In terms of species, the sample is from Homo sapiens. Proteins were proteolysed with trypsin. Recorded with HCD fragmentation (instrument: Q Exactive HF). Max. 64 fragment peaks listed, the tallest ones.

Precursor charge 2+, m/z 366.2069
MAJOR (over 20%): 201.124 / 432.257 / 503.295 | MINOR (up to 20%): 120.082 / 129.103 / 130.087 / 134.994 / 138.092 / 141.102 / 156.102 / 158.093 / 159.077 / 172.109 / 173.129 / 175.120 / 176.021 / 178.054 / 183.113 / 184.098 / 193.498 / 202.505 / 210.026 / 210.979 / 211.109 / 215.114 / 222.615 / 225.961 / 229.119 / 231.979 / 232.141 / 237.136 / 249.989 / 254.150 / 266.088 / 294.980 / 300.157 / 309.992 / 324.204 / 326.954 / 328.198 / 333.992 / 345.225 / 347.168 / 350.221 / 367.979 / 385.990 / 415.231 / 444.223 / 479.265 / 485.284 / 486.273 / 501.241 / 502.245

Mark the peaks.
175.120 is y1; 232.141 is y2; 345.225 is y3; 432.257 is y4; 503.295 is y5; 229.119 is b2; 300.157 is b3; 158.093 is y1-NH3; 215.114 is y2-NH3; 328.198 is y3-NH3; 415.231 is y4-NH3; 485.284 is y5-H2O; 486.273 is y5-NH3; 211.109 is b2-H2O; 201.124 is a2; 159.077 is internal AS

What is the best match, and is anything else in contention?
DLASLGR, probability 95%

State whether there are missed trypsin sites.
The peptide contains none.

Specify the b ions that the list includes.
b2 and b3.